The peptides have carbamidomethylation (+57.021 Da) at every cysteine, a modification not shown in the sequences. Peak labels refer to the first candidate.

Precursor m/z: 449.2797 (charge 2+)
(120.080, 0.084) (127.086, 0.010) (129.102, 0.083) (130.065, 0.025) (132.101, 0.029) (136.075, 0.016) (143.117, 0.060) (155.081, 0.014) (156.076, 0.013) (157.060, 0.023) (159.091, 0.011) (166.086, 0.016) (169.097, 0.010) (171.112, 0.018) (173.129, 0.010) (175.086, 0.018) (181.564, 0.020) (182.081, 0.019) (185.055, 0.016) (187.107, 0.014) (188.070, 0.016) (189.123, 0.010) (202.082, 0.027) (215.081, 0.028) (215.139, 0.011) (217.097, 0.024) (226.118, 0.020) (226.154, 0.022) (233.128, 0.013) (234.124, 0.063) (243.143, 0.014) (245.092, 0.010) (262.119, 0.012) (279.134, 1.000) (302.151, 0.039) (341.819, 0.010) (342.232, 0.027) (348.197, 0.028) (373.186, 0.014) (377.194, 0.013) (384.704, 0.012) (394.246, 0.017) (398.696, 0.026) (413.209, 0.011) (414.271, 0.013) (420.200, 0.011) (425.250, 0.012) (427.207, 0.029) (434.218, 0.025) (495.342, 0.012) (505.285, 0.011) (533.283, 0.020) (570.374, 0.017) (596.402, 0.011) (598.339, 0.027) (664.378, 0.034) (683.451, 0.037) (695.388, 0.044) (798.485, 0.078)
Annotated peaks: 132.101 (y1 +L) | 189.123 (y2 +G) | 414.271 (y4 +PK) | 570.374 (y5 +R) | 683.451 (y6 +L) | 342.232 (y6 2+) | 798.485 (y7 +D) | 171.112 (y2-H2O) | 187.107 (a2)
Match: VDLRPKGL, 90%
PTMs: none | Error: +0.6 ppm | Share of listed intensity explained: 10% | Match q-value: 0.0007 | Protein match: Serine hydroxymethyltransferase, mitochondrial (SHMT2, P34897) | Precursor neutral mass: 896.545 Da

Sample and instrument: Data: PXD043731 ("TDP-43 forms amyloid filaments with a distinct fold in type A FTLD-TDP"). Organism of origin: Homo sapiens. Proteolysis: chymotrypsin. Acquisition details: instrument Orbitrap Eclipse, fragmentation HCD.